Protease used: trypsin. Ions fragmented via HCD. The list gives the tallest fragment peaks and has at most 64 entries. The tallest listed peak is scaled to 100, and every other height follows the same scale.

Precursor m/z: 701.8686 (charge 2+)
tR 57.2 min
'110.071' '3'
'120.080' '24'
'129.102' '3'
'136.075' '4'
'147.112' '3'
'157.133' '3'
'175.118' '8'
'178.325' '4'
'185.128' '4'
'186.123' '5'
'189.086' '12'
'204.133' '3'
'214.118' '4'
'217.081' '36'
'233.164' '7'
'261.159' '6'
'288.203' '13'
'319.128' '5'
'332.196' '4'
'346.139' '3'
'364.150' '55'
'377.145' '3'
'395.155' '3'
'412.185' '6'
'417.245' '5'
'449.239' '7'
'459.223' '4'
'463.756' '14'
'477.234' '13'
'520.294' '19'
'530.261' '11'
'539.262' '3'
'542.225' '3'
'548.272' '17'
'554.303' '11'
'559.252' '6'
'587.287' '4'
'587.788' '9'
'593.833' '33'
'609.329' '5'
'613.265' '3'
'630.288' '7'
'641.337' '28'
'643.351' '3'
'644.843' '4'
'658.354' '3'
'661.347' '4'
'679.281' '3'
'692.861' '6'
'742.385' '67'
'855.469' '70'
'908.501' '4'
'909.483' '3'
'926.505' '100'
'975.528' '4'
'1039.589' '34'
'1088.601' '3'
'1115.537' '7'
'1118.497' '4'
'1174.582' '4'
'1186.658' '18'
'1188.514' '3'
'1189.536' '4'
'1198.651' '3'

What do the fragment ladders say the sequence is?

Charge 2+ and m/z 701.8686 put the neutral mass of the precursor at 1401.723 Da.

y-ion ladder, read starting at the C-terminus, from H2O plus a proton (19.018):
y1 175.118: +156.100 = R
y2 288.203: +113.085 = L/I
y3 417.245: +129.042 = E
y4 554.303: +137.058 = H
y5 641.337: +87.034 = S
y6 742.385: +101.048 = T
y7 855.469: +113.084 = L/I
y8 926.505: +71.036 = A
y9 1039.589: +113.084 = L/I
y10 1186.658: +147.069 = F
From the final y ion to the whole peptide (MH+): 216.07 = a gap consistent with D + T, or E + S

b ladder from the N-terminus, baseline proton = 1.007:
b2 217.081: +216.074 = a gap consistent with D + T, or E + S
b3 364.150: +147.069 = F
b4 477.234: +113.084 = L/I
b5 548.272: +71.038 = A
b ion 1115.537: +567.265 = an unread stretch
Interval from the last b ion to the full peptide (MH+ less H2O): 269.18 = a gap consistent with L/I + R

These steps get as far as [216.074 Da]FLALTSHELR, leaving the gaps open. Each L may be isoleucine.

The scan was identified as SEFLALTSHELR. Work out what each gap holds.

216.074: SE, 216.075 by calculation
Its calculated mass is 1401.725 Da, and the precursor gives 1401.723.

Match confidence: high
Fragment assignments:
  110.071 imm H
  120.080 imm F
  157.133 int(LA-CO)
  175.118 y1
  185.128 int(LA)
  189.086 a2
  217.081 b2
  233.164 int(FL-CO)
  261.159 int(FL)
  288.203 y2
  332.196 int(FLA)
  346.139 b3-H2O
  364.150 b3
  417.245 y3
  449.239 a4
  459.223 b4-H2O
  463.756 y8^2
  477.234 b4
  520.294 y9^2
  530.261 b5-H2O
  548.272 b5
  554.303 y4
  593.833 y10^2
  641.337 y5
  643.351 b6-H2O
  658.354 y11^2
  692.861 prec-H2O^2
  742.385 y6
  855.469 y7
  908.501 y8-H2O
  909.483 y8-NH3
  926.505 y8
  1039.589 y9
  1115.537 b10
  1186.658 y10